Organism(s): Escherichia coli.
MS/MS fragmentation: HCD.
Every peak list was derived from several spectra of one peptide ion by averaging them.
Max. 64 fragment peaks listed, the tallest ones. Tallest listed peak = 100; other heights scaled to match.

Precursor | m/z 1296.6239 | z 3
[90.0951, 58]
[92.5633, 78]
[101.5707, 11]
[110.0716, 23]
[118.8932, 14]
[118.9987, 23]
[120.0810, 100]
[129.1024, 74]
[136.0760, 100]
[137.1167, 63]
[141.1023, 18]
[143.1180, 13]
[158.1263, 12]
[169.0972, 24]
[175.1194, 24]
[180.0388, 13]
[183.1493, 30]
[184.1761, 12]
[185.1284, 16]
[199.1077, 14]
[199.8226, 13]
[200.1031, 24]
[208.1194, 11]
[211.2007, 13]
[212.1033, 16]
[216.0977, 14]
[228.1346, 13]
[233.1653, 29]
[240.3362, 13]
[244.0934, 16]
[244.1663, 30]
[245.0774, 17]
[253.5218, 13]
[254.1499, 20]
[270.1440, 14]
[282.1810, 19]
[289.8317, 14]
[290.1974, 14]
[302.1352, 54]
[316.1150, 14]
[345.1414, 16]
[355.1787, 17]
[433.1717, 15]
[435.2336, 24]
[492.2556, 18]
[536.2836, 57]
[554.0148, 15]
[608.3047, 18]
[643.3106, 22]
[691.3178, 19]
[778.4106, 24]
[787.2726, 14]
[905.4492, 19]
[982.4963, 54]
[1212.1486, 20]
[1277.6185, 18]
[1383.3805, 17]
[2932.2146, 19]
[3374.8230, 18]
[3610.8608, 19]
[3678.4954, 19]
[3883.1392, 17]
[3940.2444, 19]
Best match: VCPIETPEGPN[Deamidated]IGLIN[Deamidated]SLSVYAQTN[Deamidated]EYGFLETPYR (tentative, 60%)
Fragment annotation:
imm F	120.0810
imm Y	136.0760
y1	175.1194
internal-QTN[Deamidated]	345.1414
y3	435.2336
y4	536.2836
b6	643.3106
y6	778.4106
y8	982.4963